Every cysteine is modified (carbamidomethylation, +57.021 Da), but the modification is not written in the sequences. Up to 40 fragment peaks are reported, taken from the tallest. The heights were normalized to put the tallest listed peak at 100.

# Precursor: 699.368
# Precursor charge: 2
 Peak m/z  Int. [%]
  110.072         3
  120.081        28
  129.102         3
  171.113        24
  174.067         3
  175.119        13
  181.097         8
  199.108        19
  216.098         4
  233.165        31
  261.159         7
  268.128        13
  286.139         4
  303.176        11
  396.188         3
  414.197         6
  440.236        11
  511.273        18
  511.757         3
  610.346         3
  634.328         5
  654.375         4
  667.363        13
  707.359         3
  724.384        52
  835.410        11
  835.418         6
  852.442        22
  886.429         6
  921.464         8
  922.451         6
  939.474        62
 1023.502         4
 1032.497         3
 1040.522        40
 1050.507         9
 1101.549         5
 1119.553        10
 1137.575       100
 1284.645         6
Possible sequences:
* LFPTSQGGVAHQR | 0.99
Monoisotopic mass: 1396.7211 Da | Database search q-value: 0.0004 | Source protein: NADH dehydrogenase [ubiquinone] 1 beta subcomplex subunit 9 (LOC118277210, A0A2H1WY34) | Position in protein: 81-93 | Species: Spodoptera frugiperda | Order not shown by the fragments: none
Ion assignments:
110.072	Imm-H
120.081	Imm-F
171.113	VA internal
175.119	y1
181.097	PT-18 internal
199.108	PT internal
216.098	SQ internal
233.165	a2
261.159	b2
268.128	PTS-18 internal
286.139	PTS internal
303.176	y2
414.197	PTSQ internal
440.236	y3
511.273	y4
511.757	y10-18(2+)
610.346	y5
667.363	y6
707.359	y7-17
724.384	y7
835.418	y8-17
852.442	y8
921.464	y9-18
922.451	y9-17
939.474	y9
1023.502	y10-17
1040.522	y10
1137.575	y11
1284.645	y12

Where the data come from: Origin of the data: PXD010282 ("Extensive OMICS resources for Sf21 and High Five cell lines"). The study covers Spodoptera frugiperda and Trichoplusia ni. Recorded for this sample: strain: Sf21; material: cells; extract: tryptic peptides, high pH reversed-phase prefractionated; method: MaxQuant Andromeda peak list, HCD FTMS. Peptides were generated by digestion with trypsin. Fragment m/z values are singly charged equivalents where a charge could be assigned, and as recorded otherwise.